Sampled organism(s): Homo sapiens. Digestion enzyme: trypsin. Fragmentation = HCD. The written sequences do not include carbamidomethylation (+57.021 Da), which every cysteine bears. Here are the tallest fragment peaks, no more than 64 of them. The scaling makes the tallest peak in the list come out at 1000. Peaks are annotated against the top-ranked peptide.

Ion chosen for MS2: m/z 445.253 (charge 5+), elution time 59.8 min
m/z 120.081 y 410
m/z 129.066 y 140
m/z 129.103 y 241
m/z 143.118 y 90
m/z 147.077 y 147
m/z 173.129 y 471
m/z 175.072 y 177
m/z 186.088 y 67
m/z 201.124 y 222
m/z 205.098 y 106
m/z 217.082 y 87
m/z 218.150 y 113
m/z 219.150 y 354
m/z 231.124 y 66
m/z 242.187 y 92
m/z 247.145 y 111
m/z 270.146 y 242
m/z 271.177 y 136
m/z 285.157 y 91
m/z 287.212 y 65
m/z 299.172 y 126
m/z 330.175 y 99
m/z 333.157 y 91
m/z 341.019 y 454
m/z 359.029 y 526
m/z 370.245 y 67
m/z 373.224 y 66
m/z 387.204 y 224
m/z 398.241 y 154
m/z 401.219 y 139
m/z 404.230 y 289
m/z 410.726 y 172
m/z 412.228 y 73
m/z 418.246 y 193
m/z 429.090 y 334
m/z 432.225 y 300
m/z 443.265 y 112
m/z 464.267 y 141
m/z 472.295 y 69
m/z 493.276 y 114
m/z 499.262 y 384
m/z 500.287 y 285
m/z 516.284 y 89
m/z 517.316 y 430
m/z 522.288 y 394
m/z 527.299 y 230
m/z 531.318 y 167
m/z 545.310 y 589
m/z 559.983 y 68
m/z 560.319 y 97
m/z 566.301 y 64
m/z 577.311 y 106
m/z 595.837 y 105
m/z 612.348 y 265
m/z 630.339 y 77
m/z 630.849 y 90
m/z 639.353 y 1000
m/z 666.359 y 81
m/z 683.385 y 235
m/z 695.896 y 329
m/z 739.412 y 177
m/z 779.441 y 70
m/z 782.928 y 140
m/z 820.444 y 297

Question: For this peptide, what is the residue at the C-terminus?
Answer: Lysine (K).

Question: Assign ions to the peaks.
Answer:
  218.150 y2 +AK
  412.228 y4 +GH
  499.262 y5 +S
  612.348 y6 +L
  683.385 y7 +A
  820.444 y8 +H
  410.726 y8²⁺
  531.318 y10²⁺ +LK
  595.837 y11²⁺ +E
  639.353 y12²⁺ +S
  695.896 y13²⁺ +I
  464.267 y13³⁺
  739.412 y14²⁺ +S
  493.276 y14³⁺
  782.928 y15²⁺ +S
  522.288 y15³⁺
  559.983 y16³⁺ +L
  247.145 b2 +VF
  432.225 b5 +GAG
  545.310 b6 +L
  129.103 y1-H2O
  201.124 y2-NH3
  666.359 y7-NH3
  527.299 b6-H2O
  219.150 a2
  404.230 a5
  517.316 a6
  129.066 int(GA)
  147.077 int(SS-CO)
  175.072 int(SS)
  186.088 int(GAG)
  205.098 int(FG)
  217.082 int(SE)
  242.187 int(LK)
  299.172 int(GAGL)
  333.157 int(FGAG)
  120.081 imm F
  560.319 y16³⁺+i

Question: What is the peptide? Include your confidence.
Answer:
1) VFGAGLLSSISELKHALSGHAK | 99%

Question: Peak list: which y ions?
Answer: y2, y4, y5, y6, y7, y8, y10, y11, y12, y13, y14, y15 and y16.